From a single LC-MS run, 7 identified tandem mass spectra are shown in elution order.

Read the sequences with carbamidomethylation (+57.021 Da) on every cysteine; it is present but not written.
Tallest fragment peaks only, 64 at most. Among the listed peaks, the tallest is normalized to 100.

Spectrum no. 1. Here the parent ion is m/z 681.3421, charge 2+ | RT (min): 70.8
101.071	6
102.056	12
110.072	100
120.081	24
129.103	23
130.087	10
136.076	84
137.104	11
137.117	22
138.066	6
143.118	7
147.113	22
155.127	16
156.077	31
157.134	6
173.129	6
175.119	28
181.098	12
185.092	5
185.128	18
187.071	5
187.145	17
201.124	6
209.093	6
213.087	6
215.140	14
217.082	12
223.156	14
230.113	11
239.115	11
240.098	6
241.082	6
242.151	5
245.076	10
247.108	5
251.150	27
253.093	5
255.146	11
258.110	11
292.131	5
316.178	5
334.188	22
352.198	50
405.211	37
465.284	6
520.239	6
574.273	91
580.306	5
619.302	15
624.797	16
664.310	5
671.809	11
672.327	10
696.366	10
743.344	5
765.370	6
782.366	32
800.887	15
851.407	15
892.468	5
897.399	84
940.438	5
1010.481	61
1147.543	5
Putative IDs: {"LTHLDYVDTER": "secure"}
Mass error: +5.4 ppm
Protein match: Exportin-1 (XPO1, O14980)
Fragment assignments: 102.056 (imm E), 110.072 (imm H), 136.076 (imm Y), 175.119 (y1), 187.145 (a2), 215.140 (b2), 217.082 (internal DT), 223.156 (internal HL-CO), 239.115 (internal TH), 251.150 (internal HL), 334.188 (b3-H2O), 352.198 (b3), 405.211 (y3), 465.284 (b4), 520.239 (y4), 574.273 (y9(2+)), 580.306 (b5), 619.302 (y5), 624.797 (y10(2+)), 672.327 (precursor-H2O(2+)), 782.366 (y6), 897.399 (y7), 1010.481 (y8), 1147.543 (y9)

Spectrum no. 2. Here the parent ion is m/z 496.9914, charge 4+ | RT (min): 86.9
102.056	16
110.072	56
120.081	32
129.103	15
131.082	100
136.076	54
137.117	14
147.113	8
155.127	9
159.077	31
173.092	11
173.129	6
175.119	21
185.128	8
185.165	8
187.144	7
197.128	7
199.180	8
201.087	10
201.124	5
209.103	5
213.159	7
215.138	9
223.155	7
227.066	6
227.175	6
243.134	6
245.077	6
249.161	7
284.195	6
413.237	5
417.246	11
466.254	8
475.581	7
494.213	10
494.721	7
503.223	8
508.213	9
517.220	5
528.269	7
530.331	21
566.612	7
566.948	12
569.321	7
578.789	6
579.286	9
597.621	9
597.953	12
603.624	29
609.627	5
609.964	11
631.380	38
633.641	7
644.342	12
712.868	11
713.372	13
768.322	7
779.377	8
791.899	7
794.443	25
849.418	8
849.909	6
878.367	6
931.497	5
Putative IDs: {"SAEDSAHIQDHYTLLER": "secure"}
Mass error: +4.0 ppm
Protein match: Spermatogenesis-defective protein 39 homolog (VIPAS39, Q9H9C1)
Fragment assignments: 102.056 (imm E), 110.072 (imm H), 131.082 (a2), 136.076 (imm Y), 159.077 (b2), 173.092 (internal AE-CO), 175.119 (y1), 187.144 (internal TL-CO), 197.128 (internal TL-H2O), 199.180 (internal LL-CO), 201.087 (internal AE), 209.103 (internal AH), 215.138 (internal TL), 227.066 (internal ED-H2O), 227.175 (internal LL), 243.134 (internal LE), 245.077 (internal ED), 417.246 (y3), 466.254 (y7(2+)), 475.581 (y11(3+)), 528.269 (y13(3+)), 530.331 (y4), 566.612 (y14(3+)), 566.948 (y14(3+)+i), 578.789 (y9-H2O(2+)), 579.286 (y9-NH3(2+)), 609.627 (y15(3+)), 609.964 (y15(3+)+i), 631.380 (y5), 644.342 (y10(2+)), 712.868 (y11(2+)), 713.372 (y11(2+)+i), 791.899 (y13(2+)), 794.443 (y6), 849.418 (y14(2+)), 931.497 (y7)

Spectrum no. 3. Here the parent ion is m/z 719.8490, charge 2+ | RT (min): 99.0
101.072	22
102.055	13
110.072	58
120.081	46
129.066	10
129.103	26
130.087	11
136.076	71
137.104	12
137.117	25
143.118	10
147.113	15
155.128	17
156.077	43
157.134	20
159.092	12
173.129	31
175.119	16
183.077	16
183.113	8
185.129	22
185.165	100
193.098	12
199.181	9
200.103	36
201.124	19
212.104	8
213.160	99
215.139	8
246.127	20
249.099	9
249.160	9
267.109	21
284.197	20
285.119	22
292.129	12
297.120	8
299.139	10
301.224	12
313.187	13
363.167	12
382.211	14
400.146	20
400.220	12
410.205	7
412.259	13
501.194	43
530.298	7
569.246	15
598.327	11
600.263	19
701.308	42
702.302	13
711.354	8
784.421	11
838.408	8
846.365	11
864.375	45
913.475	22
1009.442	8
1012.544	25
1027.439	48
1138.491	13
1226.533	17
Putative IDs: {"VLAQYYTVTDEH": "secure"}
Mass error: +4.1 ppm
Protein match: Cell growth-regulating nucleolar protein (LYAR, Q9NX58)
Fragment assignments: 101.072 (imm Q), 102.055 (imm E), 110.072 (imm H), 136.076 (imm Y), 156.077 (y1), 157.134 (internal LA-CO), 173.129 (internal TV-CO), 183.113 (internal TV-H2O), 185.129 (internal LA), 185.165 (a2), 200.103 (internal AQ), 201.124 (internal TV), 213.160 (b2), 267.109 (y2-H2O), 284.197 (b3), 285.119 (y2), 292.129 (internal QY), 313.187 (internal LAQ), 363.167 (internal AQY), 400.146 (y3), 412.259 (b4), 501.194 (y4), 569.246 (y9-H2O(2+)), 600.263 (y5), 701.308 (y6), 846.365 (y7-H2O), 864.375 (y7), 1027.439 (y8), 1226.533 (y10)

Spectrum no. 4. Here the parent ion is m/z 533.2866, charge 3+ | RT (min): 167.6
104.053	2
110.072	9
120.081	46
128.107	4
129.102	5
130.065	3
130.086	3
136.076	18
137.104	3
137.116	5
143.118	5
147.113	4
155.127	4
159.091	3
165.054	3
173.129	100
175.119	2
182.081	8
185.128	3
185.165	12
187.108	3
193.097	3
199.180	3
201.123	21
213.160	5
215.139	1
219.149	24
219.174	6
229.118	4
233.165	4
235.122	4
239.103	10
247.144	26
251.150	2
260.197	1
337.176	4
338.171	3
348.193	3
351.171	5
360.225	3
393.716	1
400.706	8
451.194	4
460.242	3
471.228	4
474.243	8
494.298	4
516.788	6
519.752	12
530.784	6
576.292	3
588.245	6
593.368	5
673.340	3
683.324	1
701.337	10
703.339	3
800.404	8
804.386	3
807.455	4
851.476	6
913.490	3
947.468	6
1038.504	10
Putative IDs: {"SLFVLPHTDHLVGY": "secure"}
Mass error: +5.0 ppm
Protein match: Trafficking protein particle complex subunit 11 (TRAPPC11, Q7Z392)
Fragment assignments: 110.072 (imm H), 120.081 (imm F), 136.076 (imm Y), 173.129 (a2), 182.081 (y1), 185.165 (internal VL-CO), 201.123 (b2), 213.160 (internal VL), 219.149 (internal FV-CO), 239.103 (y2), 247.144 (internal FV), 251.150 (internal HL), 338.171 (y3), 348.193 (b3), 360.225 (internal LFV), 451.194 (internal PHTD), 471.228 (y8(2+)), 519.752 (y9(2+)), 576.292 (y10(2+)), 701.337 (internal PHTDHL), 703.339 (y6), 804.386 (y7), 1038.504 (y9)

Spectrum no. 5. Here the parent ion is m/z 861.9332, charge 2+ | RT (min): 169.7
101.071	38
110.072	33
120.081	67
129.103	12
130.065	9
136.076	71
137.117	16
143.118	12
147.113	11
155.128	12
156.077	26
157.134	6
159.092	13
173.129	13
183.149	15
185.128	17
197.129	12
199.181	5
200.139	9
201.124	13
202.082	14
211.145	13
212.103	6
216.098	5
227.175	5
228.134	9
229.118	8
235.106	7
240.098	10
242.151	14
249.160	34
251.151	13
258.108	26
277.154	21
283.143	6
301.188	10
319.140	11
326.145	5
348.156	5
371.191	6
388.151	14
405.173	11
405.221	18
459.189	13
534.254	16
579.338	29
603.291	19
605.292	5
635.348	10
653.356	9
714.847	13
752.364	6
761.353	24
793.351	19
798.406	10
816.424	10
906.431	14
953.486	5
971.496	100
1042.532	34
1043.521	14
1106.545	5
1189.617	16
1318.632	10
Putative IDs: {"YLQEFAPLGTGGGLYH": "secure"}
Mass error: +6.1 ppm
Protein match: Mannose-1-phosphate guanylyltransferase regulatory subunit alpha (GMPPA, Q96IJ6)
Fragment assignments: 101.071 (imm Q), 110.072 (imm H), 120.081 (imm F), 136.076 (imm Y), 156.077 (y1), 183.149 (internal PL-CO), 211.145 (internal PL), 216.098 (internal GTG), 228.134 (internal GGL), 240.098 (internal QE-H2O), 242.151 (internal LQ), 249.160 (a2), 258.108 (internal QE), 277.154 (b2), 319.140 (y2), 348.156 (internal EFA), 371.191 (internal LQE), 405.221 (b3), 534.254 (b4), 603.291 (y6), 714.847 (y14-H2O(2+)), 752.364 (b6), 761.353 (y8), 953.486 (y10-H2O), 971.496 (y10), 1042.532 (y11), 1189.617 (y12), 1318.632 (y13)

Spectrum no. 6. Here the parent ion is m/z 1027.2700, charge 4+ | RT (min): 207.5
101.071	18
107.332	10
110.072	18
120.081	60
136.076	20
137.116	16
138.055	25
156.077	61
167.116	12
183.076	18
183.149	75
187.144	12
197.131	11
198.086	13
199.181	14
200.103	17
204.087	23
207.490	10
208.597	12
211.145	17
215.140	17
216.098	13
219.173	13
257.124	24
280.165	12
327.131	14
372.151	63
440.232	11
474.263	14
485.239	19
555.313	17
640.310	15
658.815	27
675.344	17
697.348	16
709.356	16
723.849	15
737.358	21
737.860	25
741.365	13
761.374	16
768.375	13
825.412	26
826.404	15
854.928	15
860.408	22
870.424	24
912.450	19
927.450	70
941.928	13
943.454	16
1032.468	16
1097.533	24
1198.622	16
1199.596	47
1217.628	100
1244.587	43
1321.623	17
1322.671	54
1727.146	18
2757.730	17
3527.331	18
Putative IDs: {"AQSGLAFQQTSNTQPIPILYEHQLGQASGLGGSQLIDTH": "probable"}
Mass error: +0.1 ppm
Protein match: Protein PRRC2C (PRRC2C, Q9Y520)
Fragment assignments: 101.071 (imm Q), 110.072 (imm H), 120.081 (imm F), 136.076 (imm Y), 156.077 (y1), 183.076 (b2-NH3), 183.149 (internal PI-CO), 198.086 (internal QS-H2O), 200.103 (b2), 211.145 (internal PI), 216.098 (internal QS), 257.124 (y2), 327.131 (b4-NH3), 372.151 (y3), 485.239 (y4), 675.344 (b7), 709.356 (y6-NH3), 870.424 (y8), 927.450 (y9), 1217.628 (y23(2+)), 1322.671 (y25(2+))

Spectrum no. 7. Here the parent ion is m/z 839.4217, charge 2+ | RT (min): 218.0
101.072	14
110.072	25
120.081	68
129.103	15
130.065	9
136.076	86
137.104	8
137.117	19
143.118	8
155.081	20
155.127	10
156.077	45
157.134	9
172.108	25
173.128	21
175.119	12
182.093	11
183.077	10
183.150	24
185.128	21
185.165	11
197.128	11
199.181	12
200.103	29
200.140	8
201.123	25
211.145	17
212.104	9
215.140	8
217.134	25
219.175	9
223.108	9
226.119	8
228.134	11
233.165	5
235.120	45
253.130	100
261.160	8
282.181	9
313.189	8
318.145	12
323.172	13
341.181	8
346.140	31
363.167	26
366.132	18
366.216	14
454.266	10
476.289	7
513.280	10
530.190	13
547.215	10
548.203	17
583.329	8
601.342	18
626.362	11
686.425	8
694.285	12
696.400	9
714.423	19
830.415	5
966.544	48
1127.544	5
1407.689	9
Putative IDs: {"QAYSDFPGSVLFLPH": "secure"}
Mass error: +5.4 ppm
Protein match: Membrane-spanning 4-domains subfamily A member 6A (MS4A6A, Q9H2W1)
Fragment assignments: 101.072 (a1), 110.072 (imm H), 120.081 (imm F), 136.076 (imm Y), 155.081 (internal PG), 156.077 (y1), 172.108 (a2), 182.093 (b2-H2O), 183.077 (b2-NH3), 183.150 (internal LP-CO), 200.103 (b2), 211.145 (internal LP), 233.165 (internal LF-CO), 235.120 (y2-H2O), 253.130 (y2), 261.160 (internal LF), 341.181 (internal PGSV), 346.140 (b3-NH3), 363.167 (b3), 366.132 (internal YSD), 366.216 (y3), 454.266 (internal PGSVL), 513.280 (y4), 547.215 (b5-H2O), 548.203 (b5-NH3), 626.362 (y5), 694.285 (b6-H2O), 830.415 (precursor-H2O(2+)), 966.544 (y9), 1407.689 (b13-H2O)

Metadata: The sample was obtained from Homo sapiens. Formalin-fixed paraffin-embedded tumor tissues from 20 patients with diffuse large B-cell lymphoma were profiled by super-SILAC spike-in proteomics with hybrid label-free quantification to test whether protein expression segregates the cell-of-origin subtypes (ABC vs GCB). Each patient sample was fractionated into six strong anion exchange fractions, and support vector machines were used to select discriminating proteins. Recorded for this sample: material: formalin-fixed paraffin-embedded tumor tissue; clinical group: diffuse large B-cell lymphoma; mixed: patient tumor and super-SILAC cell line standard; extract: tryptic peptides, strong anion exchange fractionation. For these spectra the fragmentation method was HCD.